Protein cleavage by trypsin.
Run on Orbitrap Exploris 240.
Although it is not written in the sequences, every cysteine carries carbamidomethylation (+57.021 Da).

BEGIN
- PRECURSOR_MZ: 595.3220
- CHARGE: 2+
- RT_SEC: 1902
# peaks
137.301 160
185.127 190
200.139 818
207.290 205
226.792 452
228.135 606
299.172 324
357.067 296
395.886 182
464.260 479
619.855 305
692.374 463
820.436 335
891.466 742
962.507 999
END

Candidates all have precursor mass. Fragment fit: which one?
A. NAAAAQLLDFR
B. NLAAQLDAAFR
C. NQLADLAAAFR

Option: B; peptide: NLAAQLDAAFR. Matching the b and y ions to the spectrum gives 0 for A, 7 for B and 1 for C.

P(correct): 0.99
Labelled peaks: 185.127 is LA internal, 200.139 is a2, 228.135 is b2, 299.172 is b3, 464.260 is y4, 692.374 is y6, 820.436 is y7, 891.466 is y8, 962.507 is y9